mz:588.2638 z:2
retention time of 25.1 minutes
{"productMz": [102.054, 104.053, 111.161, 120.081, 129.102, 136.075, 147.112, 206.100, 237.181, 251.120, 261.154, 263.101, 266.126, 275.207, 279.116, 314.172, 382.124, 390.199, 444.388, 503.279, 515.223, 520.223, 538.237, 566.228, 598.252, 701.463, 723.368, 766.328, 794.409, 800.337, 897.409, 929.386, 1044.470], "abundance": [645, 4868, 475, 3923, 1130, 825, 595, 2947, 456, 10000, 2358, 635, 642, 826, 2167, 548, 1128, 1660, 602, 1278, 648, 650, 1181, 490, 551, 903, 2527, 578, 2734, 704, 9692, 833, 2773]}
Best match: MFCAGYLEGGK (secure, 99%)
Mods: none
Elemental formula: C52H78N12O15S2
Theoretical neutral mass: 1174.5151 Da
Precursor mass error: -1.7 ppm
Bonds covered: 8 of 10
Organism: Bos taurus
Neutral mass: 1174.513 Da
Termini: one end was not made by the enzyme
Order not fixed by the main ion series: G5-Y6
Fragment matches: 102.05 = imm. E | 104.05 = imm. M | 120.08 = imm. F | 129.10 = y1-H2O | 136.08 = imm. Y | 147.11 = y1 | 251.12 = a2 | 261.15 = y3 | 279.12 = b2 | 382.12 = b3 | 390.20 = y4 | 503.28 = y5 | 723.37 = y7 | 794.41 = y8 | 897.41 = y9 | 1044.47 = y10

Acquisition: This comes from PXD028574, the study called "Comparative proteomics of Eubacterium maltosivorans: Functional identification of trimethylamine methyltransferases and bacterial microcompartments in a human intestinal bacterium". Species: Eubacterium maltosivorans. The sample: material: cells; medium: basal medium with 2.5 g/L peptone and 2.5 g/L yeast extract; time: late exponential phase. Protease: trypsin. Instrument = Orbitrap Exploris 480; fragmentation = HCD.